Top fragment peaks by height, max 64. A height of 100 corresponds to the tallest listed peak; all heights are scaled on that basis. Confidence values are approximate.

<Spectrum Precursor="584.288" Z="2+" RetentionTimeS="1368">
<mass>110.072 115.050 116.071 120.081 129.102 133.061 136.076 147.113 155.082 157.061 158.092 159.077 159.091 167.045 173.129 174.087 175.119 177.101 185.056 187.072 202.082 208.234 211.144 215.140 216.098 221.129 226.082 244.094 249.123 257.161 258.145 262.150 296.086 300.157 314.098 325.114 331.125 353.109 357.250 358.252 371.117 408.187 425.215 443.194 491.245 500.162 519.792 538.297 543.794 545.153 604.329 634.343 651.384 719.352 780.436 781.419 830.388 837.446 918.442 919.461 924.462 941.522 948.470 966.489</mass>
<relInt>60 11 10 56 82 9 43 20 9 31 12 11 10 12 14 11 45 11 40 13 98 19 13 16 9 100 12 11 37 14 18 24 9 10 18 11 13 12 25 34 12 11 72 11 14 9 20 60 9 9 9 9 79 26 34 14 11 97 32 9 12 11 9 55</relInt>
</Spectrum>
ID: SNEGELIYSR
Estimated confidence: 0.99
Mods: none
Molecular formula: C49H78N14O19
Backbone bonds with an ion: 7 of 9
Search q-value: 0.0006
Order not shown by the fragments: S1-N2, G4-E5
Annotation:
136.08	imm(Y)
158.09	y1-NH3
159.08	internal EG-CO
174.09	a2
175.12	y1
185.06	b2-NH3
187.07	internal EG
202.08	b2
216.10	internal NE-CO
226.08	internal NE-H2O
244.09	internal NE
262.15	y2
300.16	internal GEL
314.10	b3-NH3
331.13	b3
371.12	b4-NH3
408.19	y3-NH3
425.22	y3
500.16	b5-NH3
538.30	y4
651.38	y5
837.45	y7
948.47	y8-H2O
966.49	y8

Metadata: Enzyme: trypsin. Fragmentation was carried out by HCD, with Q Exactive as the instrument.